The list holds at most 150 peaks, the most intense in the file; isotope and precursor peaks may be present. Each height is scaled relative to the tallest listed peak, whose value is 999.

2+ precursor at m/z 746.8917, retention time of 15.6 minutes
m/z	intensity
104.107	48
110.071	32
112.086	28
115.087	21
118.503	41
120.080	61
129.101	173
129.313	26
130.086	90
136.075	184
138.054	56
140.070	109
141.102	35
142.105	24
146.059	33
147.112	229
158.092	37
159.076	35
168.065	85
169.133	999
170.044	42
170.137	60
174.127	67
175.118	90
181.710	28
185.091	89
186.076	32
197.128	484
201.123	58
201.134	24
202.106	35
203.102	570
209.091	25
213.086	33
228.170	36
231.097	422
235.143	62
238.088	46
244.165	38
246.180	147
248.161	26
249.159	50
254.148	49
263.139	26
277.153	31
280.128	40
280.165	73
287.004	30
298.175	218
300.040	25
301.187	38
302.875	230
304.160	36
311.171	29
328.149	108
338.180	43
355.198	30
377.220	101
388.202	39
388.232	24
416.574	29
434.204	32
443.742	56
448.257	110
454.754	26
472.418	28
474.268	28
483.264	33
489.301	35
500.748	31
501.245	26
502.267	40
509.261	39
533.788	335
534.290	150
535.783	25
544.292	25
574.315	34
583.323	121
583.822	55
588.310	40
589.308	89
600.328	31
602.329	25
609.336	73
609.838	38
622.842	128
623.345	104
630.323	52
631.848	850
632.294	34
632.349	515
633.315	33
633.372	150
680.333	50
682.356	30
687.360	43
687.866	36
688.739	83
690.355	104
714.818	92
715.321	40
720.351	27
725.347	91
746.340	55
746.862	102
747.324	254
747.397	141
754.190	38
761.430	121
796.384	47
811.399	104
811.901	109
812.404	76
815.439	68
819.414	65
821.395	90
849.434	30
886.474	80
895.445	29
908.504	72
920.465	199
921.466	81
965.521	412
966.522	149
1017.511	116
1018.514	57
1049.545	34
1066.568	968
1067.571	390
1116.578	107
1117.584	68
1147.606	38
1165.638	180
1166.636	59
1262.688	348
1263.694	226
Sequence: TEPVTGFQK(cam)AMVK
Est. probability: 90%
Not ruled out: none
Modifications: carbamidomethylation on K9
Chemical formula: C66H109N17O20S
Calculated mass: 1491.7756 Da
Cleavages seen: 11 of 12
Protein's organism: Mus musculus
Observed mass: 1491.769 Da
Residues whose order the peaks leave open: T1-E2
Peak annotations:
m/z 147.112: y1
m/z 246.180: y2
m/z 377.220: y3
m/z 448.257: y4
m/z 633.372: y5
m/z 761.430: y6
m/z 908.504: y7
m/z 454.754: y7 2+
m/z 965.521: y8
m/z 483.264: y8 2+
m/z 1066.568: y9
m/z 533.788: y9 2+
m/z 1165.638: y10
m/z 583.323: y10 2+
m/z 1262.688: y11
m/z 631.848: y11 2+
m/z 231.097: b2
m/z 328.149: b3
m/z 129.101: y1-H2O
m/z 130.086: y1-NH3
m/z 228.170: y2-H2O
m/z 1049.545: y9-NH3
m/z 574.315: y10-H2O 2+
m/z 622.842: y11-H2O 2+
m/z 687.360: y12-H2O 2+
m/z 213.086: b2-H2O
m/z 203.102: a2
m/z 159.076: int(TG)
m/z 169.133: int(PV-CO)
m/z 197.128: int(PV)
m/z 201.123: int(VT)
m/z 280.165: int(PVT-H2O)
m/z 298.175: int(PVT)
m/z 355.198: int(PVTG)
m/z 388.202: int(K(cam)AM)
m/z 434.204: int(TGFQ)
m/z 502.267: int(PVTGF)
m/z 630.323: int(PVTGFQ)
m/z 120.080: immonium F
m/z 170.137: int(PV-CO) iso1
m/z 534.290: y9 2+ iso1
m/z 583.822: y10 2+ iso1
m/z 623.345: y11-H2O 2+ iso1
m/z 632.349: y11 2+ iso1
m/z 687.866: y12-H2O 2+ iso1
m/z 966.522: y8 iso1
m/z 1067.571: y9 iso1
m/z 1166.636: y10 iso1
m/z 1263.694: y11 iso1

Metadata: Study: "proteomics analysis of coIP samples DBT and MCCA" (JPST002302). Sample origin: Mus musculus. For digestion, trypsin was used. Fragmentation by HCD; spectra measured on Q Exactive.